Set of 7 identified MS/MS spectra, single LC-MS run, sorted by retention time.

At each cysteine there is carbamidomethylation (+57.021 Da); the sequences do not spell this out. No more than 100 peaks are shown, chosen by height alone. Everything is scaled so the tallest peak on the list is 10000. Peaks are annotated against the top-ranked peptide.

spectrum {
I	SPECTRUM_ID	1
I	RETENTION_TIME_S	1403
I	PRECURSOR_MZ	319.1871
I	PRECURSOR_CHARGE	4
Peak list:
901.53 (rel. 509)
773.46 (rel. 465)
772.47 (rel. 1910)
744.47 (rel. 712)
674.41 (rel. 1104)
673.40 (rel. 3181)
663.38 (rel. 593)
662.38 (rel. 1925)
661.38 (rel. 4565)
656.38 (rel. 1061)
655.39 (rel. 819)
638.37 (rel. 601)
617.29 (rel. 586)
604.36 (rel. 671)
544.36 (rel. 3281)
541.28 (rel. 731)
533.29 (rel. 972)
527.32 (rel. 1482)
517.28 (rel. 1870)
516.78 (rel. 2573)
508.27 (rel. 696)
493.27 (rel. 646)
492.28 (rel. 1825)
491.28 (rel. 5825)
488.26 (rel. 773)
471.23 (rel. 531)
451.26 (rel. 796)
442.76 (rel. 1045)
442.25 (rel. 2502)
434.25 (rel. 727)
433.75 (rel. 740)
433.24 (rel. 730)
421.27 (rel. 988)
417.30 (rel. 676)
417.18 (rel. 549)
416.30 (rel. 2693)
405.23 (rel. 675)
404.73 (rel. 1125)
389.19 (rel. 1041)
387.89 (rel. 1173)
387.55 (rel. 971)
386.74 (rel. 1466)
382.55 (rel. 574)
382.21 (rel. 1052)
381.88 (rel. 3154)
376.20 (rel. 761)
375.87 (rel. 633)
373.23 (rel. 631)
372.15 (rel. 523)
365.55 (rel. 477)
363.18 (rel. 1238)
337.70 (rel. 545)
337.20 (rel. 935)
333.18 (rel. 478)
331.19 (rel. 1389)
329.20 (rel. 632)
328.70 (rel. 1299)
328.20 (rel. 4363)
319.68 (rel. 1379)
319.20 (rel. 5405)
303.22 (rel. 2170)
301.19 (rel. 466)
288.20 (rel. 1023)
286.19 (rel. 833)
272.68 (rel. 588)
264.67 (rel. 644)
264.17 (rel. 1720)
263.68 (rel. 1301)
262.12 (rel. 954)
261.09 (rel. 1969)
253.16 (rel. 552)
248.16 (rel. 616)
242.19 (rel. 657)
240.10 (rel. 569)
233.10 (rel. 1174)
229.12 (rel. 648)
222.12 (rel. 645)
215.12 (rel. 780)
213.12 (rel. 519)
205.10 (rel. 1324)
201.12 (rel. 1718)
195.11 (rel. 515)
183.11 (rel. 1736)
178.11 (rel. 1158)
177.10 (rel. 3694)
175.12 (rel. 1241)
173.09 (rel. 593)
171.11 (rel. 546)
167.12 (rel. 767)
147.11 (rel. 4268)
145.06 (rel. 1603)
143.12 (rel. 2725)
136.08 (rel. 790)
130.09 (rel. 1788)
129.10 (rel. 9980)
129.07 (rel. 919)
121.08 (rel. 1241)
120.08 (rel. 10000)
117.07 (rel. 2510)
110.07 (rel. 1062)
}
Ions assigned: 147.11 [y1+], 303.22 [y2+], 416.30 [y3+], 544.36 [y4+], 272.68 [y4++], 673.40 [y5+], 337.20 [y5++], 772.47 [y6+], 386.74 [y6++], 451.26 [y7++], 516.78 [y8++], 387.55 [y9+++], 242.19 [b2+], 373.23 [b3+], 129.10 [y1-H2O+], 130.09 [y1-NH3+], 286.19 [y2-NH3+], 264.17 [y4-NH3++], 655.39 [y5-H2O+], 328.20 [y5-H2O++], 442.25 [y7-H2O++], 508.27 [y8-NH3++], 389.19 [KME internal], 488.26 [KMEV internal], 328.70 [y5-H2O++ isotope], 329.20 [y5-H2O++ 2nd isotope], 337.70 [y5++ isotope], 387.89 [y9+++ isotope], 442.76 [y7-H2O++ isotope], 517.28 [y8++ isotope], 674.41 [y5+ isotope]
Possible peptides:
  LKMEVEQLRK, probability 0.99
Elemental formula: C55H100N16O16S | Explained intensity: 39% | Bonds covered: 9 of 9 | Observed mass: 1272.719 Da | Stretches of unproven order: none

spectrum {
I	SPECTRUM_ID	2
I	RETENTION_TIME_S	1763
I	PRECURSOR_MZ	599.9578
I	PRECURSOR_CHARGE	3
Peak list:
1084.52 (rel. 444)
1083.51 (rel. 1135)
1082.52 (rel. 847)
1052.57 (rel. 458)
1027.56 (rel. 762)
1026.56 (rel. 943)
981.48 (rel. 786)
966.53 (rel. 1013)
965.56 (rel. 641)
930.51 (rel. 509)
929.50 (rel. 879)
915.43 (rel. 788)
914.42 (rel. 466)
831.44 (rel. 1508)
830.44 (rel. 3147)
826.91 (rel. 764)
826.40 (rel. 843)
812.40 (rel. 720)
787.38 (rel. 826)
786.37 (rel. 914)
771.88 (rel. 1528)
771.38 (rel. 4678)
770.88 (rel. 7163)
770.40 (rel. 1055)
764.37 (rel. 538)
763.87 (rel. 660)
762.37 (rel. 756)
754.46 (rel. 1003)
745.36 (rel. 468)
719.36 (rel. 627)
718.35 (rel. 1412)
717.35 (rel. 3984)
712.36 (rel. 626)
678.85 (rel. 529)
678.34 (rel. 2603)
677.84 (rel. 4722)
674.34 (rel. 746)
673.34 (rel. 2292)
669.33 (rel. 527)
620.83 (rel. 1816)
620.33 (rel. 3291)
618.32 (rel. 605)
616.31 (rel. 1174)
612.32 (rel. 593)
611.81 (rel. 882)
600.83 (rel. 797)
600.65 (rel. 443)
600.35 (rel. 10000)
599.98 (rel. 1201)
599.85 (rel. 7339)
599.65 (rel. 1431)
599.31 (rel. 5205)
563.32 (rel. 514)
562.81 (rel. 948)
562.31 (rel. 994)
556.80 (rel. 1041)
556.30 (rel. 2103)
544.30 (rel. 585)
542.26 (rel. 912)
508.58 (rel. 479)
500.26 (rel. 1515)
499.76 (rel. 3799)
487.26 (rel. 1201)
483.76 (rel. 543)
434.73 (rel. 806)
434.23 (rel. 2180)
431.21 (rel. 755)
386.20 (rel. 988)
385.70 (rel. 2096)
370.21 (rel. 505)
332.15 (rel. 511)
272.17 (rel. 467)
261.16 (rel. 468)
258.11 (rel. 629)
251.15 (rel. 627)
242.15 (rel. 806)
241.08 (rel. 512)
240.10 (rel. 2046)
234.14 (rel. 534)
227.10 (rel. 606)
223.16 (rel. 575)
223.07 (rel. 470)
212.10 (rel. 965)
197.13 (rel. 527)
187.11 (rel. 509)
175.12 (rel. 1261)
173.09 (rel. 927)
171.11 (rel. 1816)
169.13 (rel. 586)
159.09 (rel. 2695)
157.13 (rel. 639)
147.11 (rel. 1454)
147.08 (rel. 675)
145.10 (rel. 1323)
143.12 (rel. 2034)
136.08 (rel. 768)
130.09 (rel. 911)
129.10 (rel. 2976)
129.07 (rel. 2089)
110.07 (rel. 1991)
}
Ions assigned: 175.12 [y1+], 745.36 [y6+], 499.76 [y8++], 556.30 [y9++], 620.33 [y10++], 677.84 [y11++], 770.88 [y12++], 258.11 [b2+], 981.48 [y8-NH3+], 611.81 [y10-NH3++], 669.33 [y11-NH3++], 762.37 [y12-NH3++], 826.40 [y13-NH3++], 240.10 [b2-H2O+], 241.08 [b2-NH3+], 159.09 [immonium W], 500.26 [y8++ isotope], 556.80 [y9++ isotope], 620.83 [y10++ isotope], 678.34 [y11++ isotope], 678.85 [y11++ 2nd isotope], 771.38 [y12++ isotope], 771.88 [y12++ 2nd isotope], 826.91 [y13-NH3++ isotope]
Possible peptides:
  EQWDQLPRDQQQAR, probability 0.99
Elemental formula: C75H116N26O26 | Explained intensity: 33% | Bonds covered: 7 of 13 | Observed mass: 1796.852 Da | Stretches of unproven order: E1-Q2, P7-R8, D9-A13
Probable co-eluting peptide: GHHVLEPPVITEQSPR (3+, m/z 599.32): 272.17 [y2+], 332.15 [b3+], 431.21 [b4+], 487.26 [y4+], 544.30 [b5+], 616.31 [y5+], 673.34 [b6+], 717.35 [y6+], 770.40 [b7+], 830.44 [y7+], 929.50 [y8+], 1026.56 [y9+]

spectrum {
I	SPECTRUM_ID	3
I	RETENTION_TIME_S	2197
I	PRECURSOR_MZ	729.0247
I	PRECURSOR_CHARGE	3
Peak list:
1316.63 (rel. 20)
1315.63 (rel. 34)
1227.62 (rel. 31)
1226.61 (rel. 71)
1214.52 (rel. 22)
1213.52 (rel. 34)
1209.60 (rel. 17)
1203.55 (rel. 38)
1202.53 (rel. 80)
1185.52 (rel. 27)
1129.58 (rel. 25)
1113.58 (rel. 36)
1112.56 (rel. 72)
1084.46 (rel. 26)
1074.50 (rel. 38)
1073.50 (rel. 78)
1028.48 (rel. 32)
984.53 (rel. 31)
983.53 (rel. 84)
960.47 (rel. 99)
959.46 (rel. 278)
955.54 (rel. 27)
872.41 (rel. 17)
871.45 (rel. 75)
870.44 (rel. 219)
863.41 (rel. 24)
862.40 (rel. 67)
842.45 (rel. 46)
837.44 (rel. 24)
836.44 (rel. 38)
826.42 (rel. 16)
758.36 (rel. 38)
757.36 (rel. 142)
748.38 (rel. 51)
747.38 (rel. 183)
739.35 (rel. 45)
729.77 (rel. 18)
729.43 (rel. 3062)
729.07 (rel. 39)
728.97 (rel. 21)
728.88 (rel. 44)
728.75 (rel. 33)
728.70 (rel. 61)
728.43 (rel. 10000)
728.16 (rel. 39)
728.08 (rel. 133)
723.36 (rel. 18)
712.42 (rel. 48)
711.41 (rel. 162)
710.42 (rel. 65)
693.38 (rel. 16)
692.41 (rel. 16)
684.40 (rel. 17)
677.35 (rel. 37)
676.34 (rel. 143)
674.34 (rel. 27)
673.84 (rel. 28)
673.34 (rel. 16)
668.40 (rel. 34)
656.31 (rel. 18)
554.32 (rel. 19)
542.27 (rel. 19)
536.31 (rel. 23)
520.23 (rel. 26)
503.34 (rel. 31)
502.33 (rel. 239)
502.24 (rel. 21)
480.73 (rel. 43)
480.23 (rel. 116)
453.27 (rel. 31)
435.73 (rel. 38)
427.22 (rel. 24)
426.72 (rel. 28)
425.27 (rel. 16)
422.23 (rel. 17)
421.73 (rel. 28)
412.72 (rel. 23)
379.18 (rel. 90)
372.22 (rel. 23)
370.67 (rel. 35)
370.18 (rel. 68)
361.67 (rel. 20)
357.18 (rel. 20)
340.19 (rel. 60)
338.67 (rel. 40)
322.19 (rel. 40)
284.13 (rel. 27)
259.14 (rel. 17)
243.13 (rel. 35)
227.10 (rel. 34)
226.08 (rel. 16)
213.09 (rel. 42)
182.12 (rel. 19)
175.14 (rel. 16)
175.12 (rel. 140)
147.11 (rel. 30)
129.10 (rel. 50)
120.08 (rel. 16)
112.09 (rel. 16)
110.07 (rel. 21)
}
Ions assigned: 175.12 [y1+], 322.19 [y2+], 676.34 [y5+], 338.67 [y5++], 747.38 [y6+], 862.40 [y7+], 959.46 [y8+], 480.23 [y8++], 1073.50 [y9+], 1202.53 [y10+], 1315.63 [y11+], 542.27 [b4+], 656.31 [b5+], 757.36 [b6+], 379.18 [b6++], 870.44 [b7+], 435.73 [b7++], 983.53 [b8+], 1112.56 [b9+], 1226.61 [b10+], 1185.52 [y10-NH3+], 739.35 [b6-H2O+], 370.18 [b6-H2O++], 370.67 [b6-NH3++], 426.72 [b7-H2O++], 427.22 [b7-NH3++], 213.09 [PD internal], 243.13 [IE internal], 284.13 [PDA internal], 357.18 [IEN internal], 112.09 [immonium R-NH3], 120.08 [immonium F], 480.73 [y8++ isotope], 677.35 [y5+ isotope], 748.38 [y6+ isotope], 758.36 [b6+ isotope], 863.41 [y7+ isotope], 871.45 [b7+ isotope], 960.47 [y8+ isotope], 984.53 [b8+ isotope], 1074.50 [y9+ isotope], 1227.62 [b10+ isotope], 1316.63 [y11+ isotope]
Possible peptides:
  QRQENTIIENPDAPQEFR, probability 0.99
Elemental formula: C92H145N29O33 | Explained intensity: 16% | Bonds covered: 12 of 17 | Observed mass: 2184.052 Da | Stretches of unproven order: Q1-E4, P14-E16

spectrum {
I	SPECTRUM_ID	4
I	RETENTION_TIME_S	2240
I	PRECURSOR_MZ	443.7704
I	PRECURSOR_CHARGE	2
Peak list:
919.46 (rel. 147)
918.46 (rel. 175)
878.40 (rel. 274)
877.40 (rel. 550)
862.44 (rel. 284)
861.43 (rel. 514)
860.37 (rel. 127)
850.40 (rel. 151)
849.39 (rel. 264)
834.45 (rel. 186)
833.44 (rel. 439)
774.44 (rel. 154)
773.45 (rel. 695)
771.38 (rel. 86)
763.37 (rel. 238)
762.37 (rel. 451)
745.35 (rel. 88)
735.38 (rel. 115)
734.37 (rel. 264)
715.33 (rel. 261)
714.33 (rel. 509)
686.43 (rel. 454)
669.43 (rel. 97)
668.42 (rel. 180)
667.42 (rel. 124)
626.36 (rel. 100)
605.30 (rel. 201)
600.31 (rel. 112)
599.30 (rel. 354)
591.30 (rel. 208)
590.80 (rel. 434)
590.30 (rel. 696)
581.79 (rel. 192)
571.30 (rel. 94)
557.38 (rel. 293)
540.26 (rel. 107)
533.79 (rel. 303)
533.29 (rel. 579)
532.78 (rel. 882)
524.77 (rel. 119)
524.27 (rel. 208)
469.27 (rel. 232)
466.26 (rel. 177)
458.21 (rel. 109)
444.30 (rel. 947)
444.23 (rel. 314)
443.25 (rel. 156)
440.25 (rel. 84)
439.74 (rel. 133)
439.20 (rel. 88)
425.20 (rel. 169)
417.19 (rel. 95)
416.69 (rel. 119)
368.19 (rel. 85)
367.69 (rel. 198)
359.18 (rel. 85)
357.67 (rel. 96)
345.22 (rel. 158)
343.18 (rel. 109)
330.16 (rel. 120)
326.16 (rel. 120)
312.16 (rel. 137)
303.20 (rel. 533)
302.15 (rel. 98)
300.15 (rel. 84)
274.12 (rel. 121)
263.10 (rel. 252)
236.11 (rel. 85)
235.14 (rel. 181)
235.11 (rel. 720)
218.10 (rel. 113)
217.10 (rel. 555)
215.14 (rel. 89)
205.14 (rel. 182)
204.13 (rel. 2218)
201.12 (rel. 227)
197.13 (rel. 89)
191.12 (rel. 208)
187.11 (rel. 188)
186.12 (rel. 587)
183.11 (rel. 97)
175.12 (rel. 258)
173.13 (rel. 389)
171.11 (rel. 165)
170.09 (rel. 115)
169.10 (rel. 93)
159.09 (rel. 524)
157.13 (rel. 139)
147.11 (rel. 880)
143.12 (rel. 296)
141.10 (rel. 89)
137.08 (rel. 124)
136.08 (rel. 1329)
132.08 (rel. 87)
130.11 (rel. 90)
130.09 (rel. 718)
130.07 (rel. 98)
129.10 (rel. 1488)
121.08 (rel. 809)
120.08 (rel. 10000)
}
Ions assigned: 175.12 [y1+], 345.22 [y3+], 557.38 [y5+], 686.43 [y6+], 773.45 [y7+], 201.12 [b2+], 330.16 [b3+], 183.11 [b2-H2O+], 312.16 [b3-H2O+], 173.13 [a2+]
Possible peptides:
  LSEIVGLR, probability 0.90
Elemental formula: C39H71N11O12 | Explained intensity: 7% | Bonds covered: 5 of 7 | Observed mass: 885.526 Da | Stretches of unproven order: I4-V5, G6-L7

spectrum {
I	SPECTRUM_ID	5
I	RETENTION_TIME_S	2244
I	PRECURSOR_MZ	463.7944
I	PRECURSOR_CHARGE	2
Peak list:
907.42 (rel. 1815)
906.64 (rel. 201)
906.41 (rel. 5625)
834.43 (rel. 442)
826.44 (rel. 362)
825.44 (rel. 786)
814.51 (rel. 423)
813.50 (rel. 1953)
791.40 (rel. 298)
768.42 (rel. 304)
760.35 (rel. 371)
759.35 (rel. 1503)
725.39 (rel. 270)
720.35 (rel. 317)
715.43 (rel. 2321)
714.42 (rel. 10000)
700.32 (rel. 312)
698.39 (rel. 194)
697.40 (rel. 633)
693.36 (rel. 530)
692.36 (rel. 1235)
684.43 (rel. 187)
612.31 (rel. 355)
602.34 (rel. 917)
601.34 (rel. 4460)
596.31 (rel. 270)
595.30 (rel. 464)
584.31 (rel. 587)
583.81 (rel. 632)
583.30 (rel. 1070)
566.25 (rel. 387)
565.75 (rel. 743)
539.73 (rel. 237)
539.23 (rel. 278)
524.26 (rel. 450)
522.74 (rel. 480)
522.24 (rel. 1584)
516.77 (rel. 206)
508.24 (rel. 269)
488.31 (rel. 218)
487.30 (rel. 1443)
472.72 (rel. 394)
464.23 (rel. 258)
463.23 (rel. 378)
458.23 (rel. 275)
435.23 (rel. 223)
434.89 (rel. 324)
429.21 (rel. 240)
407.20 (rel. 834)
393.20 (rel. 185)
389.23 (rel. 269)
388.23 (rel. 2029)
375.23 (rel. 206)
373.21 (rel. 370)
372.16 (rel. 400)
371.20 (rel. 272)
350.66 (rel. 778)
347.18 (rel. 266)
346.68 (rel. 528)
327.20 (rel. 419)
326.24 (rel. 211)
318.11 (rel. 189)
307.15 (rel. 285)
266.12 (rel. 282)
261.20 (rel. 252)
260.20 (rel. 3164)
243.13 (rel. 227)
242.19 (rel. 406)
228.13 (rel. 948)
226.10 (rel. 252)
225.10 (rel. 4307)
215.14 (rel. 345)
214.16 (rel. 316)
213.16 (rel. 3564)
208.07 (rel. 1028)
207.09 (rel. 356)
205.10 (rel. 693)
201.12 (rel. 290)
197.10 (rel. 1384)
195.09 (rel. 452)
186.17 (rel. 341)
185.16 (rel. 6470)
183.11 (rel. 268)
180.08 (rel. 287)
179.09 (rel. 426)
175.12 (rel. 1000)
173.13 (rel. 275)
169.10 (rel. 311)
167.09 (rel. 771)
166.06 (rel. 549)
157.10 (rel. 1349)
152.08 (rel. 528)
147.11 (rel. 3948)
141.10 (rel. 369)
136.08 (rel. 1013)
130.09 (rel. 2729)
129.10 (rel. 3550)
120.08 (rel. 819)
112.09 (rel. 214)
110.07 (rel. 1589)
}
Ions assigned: 175.12 [y1+], 388.23 [y4+], 487.30 [y5+], 601.34 [y6+], 714.42 [y7+], 213.16 [b2+], 326.24 [b3+], 371.20 [y4-NH3+], 697.40 [y7-NH3+], 185.16 [a2+], 327.20 [VIN internal], 112.09 [immonium R-NH3], 186.17 [a2+ isotope], 214.16 [b2+ isotope], 389.23 [y4+ isotope], 602.34 [y6+ isotope], 715.43 [y7+ isotope]
Possible peptides:
  IVINVGGVR, probability 0.99
Elemental formula: C41H75N13O11 | Explained intensity: 35% | Bonds covered: 5 of 8 | Observed mass: 925.574 Da | Stretches of unproven order: I1-V2, G6-V8

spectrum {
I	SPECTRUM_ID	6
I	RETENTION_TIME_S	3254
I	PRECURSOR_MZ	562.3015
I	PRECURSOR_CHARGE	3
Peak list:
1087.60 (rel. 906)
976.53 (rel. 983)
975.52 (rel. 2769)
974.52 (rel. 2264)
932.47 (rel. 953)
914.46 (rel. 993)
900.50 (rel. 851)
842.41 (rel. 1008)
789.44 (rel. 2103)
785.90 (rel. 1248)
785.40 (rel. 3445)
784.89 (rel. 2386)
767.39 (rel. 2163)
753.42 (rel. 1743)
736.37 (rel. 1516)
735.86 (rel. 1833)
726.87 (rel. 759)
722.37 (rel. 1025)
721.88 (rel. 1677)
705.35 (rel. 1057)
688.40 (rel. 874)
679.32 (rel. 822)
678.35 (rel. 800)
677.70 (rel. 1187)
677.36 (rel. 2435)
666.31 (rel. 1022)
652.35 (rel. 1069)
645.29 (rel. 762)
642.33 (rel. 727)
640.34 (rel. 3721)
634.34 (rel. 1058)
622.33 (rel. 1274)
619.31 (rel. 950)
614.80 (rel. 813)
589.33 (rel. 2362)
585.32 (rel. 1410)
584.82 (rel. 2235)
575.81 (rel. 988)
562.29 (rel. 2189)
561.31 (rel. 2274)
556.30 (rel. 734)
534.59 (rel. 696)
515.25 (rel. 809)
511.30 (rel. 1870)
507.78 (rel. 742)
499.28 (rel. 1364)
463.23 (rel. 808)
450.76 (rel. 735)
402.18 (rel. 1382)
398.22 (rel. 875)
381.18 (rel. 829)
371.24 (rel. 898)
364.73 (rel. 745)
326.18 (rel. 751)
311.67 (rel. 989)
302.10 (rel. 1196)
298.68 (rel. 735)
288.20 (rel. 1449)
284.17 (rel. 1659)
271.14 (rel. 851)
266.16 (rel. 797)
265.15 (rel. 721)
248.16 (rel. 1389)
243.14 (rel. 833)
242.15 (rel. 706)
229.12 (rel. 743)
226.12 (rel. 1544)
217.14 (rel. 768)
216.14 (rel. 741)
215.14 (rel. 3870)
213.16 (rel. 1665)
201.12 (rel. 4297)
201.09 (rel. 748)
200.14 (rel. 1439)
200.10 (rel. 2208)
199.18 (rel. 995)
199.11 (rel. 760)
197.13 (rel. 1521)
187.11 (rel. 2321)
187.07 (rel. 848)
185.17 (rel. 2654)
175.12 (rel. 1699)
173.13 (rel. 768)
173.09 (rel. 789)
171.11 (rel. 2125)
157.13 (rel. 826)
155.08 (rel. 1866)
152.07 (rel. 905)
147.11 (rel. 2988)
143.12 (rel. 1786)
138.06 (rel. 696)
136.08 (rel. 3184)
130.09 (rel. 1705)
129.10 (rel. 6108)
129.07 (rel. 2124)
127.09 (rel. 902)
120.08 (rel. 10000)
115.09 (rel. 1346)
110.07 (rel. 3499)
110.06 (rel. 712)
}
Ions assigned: 147.11 [y1+], 284.17 [y2+], 398.22 [y3+], 511.30 [y4+], 640.34 [y5+], 753.42 [y6+], 900.50 [y7+], 450.76 [y7++], 622.33 [y10++], 721.88 [y12++], 785.40 [b7+], 932.47 [b8+], 129.10 [y1-H2O+], 130.09 [y1-NH3+], 266.16 [y2-H2O+], 381.18 [y3-NH3+], 311.67 [y5-H2O++], 677.36 [y11-H2O++], 767.39 [b7-H2O+], 914.46 [b8-H2O+], 215.14 [a2+], 556.30 [p-H2O+++], 110.07 [immonium H], 120.08 [immonium F], 722.37 [y12++ isotope]
Possible peptides:
  EIAKLDDFLELNHK, probability 0.99
Elemental formula: C76H121N19O24 | Explained intensity: 36% | Bonds covered: 9 of 13 | Observed mass: 1683.883 Da | Stretches of unproven order: E1-I2, A3-K4, L5-D7

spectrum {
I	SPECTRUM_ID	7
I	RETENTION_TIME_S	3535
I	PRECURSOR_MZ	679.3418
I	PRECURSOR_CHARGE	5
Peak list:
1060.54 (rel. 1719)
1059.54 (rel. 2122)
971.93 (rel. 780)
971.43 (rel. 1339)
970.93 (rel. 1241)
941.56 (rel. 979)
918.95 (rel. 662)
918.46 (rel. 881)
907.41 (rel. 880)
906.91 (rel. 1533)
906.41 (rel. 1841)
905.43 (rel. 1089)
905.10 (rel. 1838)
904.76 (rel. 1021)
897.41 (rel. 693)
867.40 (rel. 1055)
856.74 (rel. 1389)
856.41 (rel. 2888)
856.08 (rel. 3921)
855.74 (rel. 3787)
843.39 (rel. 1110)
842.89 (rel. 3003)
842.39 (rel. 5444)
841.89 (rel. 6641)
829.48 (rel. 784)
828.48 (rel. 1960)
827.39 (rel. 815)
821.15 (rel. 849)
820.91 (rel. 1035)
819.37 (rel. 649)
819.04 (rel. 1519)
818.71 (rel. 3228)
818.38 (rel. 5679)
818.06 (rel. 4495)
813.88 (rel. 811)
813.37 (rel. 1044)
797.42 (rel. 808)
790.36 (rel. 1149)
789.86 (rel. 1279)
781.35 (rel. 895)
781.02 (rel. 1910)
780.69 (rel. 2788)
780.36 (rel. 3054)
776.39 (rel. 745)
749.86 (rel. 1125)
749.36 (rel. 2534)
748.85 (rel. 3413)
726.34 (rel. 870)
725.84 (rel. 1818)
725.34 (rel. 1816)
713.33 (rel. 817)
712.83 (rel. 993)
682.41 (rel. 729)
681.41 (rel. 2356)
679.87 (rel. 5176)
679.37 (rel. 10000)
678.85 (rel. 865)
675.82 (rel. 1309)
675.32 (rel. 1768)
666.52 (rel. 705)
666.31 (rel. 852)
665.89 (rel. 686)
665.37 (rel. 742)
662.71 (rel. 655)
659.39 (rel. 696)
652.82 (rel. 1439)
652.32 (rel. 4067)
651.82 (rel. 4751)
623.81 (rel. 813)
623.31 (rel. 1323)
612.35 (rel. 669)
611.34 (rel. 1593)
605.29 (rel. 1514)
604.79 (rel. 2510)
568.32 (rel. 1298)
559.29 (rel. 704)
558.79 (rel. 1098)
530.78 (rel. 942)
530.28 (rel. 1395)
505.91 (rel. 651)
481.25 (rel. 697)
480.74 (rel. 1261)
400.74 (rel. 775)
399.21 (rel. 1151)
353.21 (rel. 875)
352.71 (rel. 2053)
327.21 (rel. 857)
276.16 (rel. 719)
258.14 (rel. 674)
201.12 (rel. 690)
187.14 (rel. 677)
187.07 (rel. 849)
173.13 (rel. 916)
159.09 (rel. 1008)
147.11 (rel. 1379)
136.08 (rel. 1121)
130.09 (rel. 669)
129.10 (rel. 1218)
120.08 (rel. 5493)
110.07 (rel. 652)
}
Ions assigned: 604.79 [y9++], 712.83 [y11++], 827.39 [y14++], 780.36 [y19+++], 818.06 [y20+++], 855.74 [y21+++], 904.76 [y22+++], 201.12 [b2+], 568.32 [b5+], 681.41 [b6+], 828.48 [b7+], 941.56 [b8+], 276.16 [b5-NH3++], 173.13 [a2+], 120.08 [immonium F], 136.08 [immonium Y], 159.09 [immonium W], 605.29 [y9++ isotope], 682.41 [b6+ isotope], 713.33 [y11++ isotope], 780.69 [y19+++ isotope], 781.02 [y19+++ 2nd isotope], 781.35 [y19+++ 3rd isotope], 829.48 [b7+ isotope], 856.08 [y21+++ isotope], 856.41 [y21+++ 2nd isotope], 856.74 [y21+++ 3rd isotope], 905.10 [y22+++ isotope], 905.43 [y22+++ 2nd isotope]
Possible peptides:
  LSRPNIFILNNRWDASASEPEYMEEVRR, probability 0.99
Elemental formula: C148H230N44O46S | Explained intensity: 31% | Bonds covered: 9 of 27 | Observed mass: 3391.673 Da | Stretches of unproven order: L1-S2, R3-N5, N10-D14, A15-A17, S18-E19, P20-R28

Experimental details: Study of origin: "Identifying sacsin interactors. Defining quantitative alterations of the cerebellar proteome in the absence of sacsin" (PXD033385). Species listed for the study: Homo sapiens and Mus musculus. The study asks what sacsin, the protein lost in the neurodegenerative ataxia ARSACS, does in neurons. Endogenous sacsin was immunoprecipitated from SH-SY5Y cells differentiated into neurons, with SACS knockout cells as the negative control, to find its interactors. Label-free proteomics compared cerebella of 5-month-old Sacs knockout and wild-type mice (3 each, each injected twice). The peptides come from proteins digested with trypsin. The method of fragmentation was HCD.